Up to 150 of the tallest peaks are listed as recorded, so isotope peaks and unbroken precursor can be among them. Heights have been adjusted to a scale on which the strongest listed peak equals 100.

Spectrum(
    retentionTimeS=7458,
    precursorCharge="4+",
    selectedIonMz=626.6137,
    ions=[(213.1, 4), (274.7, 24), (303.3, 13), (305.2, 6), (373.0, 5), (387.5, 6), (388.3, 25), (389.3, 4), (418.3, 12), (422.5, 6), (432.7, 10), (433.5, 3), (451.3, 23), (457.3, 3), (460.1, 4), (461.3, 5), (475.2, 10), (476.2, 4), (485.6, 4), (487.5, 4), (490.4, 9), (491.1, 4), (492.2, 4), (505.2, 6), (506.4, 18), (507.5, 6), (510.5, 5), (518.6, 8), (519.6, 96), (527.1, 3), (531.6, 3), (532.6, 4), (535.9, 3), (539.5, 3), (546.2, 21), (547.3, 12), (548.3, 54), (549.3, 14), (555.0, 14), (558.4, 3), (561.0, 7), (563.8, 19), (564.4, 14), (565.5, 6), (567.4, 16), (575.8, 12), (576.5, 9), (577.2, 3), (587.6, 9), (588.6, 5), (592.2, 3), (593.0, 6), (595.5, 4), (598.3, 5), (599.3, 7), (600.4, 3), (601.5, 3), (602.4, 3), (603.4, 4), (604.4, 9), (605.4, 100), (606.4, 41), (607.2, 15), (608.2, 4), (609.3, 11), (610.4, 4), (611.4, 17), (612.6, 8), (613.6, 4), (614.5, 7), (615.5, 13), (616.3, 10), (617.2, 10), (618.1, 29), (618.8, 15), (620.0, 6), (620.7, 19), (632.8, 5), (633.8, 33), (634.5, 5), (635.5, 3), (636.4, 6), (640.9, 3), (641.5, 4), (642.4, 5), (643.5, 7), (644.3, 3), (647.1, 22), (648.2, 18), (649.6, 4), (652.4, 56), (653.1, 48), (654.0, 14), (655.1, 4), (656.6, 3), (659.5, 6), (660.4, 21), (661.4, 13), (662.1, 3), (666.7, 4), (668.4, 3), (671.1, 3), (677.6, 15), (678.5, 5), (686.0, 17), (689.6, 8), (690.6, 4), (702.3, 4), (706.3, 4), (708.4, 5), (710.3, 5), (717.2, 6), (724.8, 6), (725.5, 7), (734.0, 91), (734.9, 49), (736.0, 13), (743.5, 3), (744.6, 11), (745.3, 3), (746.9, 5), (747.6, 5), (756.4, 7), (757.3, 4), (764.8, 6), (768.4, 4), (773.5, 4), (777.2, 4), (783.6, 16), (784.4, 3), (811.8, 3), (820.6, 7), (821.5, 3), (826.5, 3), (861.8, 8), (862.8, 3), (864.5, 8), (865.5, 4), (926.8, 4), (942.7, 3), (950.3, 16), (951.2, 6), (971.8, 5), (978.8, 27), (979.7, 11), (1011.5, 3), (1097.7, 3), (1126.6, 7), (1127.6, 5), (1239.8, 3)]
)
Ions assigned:
- 451.3: y1 +K[TMTpro]
- 548.3: y2 +P
- 274.7: y2^2
- 605.4: y3 +G
- 303.3: y3^2
- 519.6: y4^2 +K[TMTpro]
- 689.6: y7^2 +LNL
- 418.3: b1 +[TMTpro]-I
- 505.2: b2 +S
- 652.4: b3 +M[Oxidation]
- 864.5: b5 +PD
- 1011.5: b6 +F
- 1126.6: b7 +D
- 563.8: b7^2
- 620.7: b8^2 +L
- 677.6: b9^2 +N
- 734.0: b10^2 +L
- 950.3: b11^2 +K[TMTpro]
- 978.8: b12^2 +G
- 555.0: b7-H2O^2
- 611.4: b8-H2O^2
- 549.3: y2 isotope
- 606.4: y3 isotope
- 865.5: b5 isotope
- 1127.6: b7 isotope
Shortlist:
1) [TMTpro]-ISM[Oxidation]PDFDLNLK[TMTpro]GPK[TMTpro] (prob. 99%)
Modifications: a TMTpro tag on the N-terminus, oxidation on M3, a TMTpro tag on K11 and a TMTpro tag on K14 | Monoisotopic mass: 2502.4338 Da | Bonds covered: 12 of 13 | Protein: Neuroblast differentiation-associated protein AHNAK (AHNAK, Q09666) | Position in protein: 3671-3684

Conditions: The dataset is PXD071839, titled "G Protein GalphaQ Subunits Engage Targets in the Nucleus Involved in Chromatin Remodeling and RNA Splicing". The origin of the sample is Homo sapiens. Experimental condition: strain: HEK293A; material: cells; extract: streptavidin pulldown of biotinylated proteins; multiplexed conditions: Galphaq(Q209L)-TurboID, Galphaq(wild type)-TurboID, TurboID-CaaX control. enzyme=trypsin. The spectra come from Orbitrap Fusion, and fragmentation was by CID. MS2 resolution: low (0.5 m/z tolerance).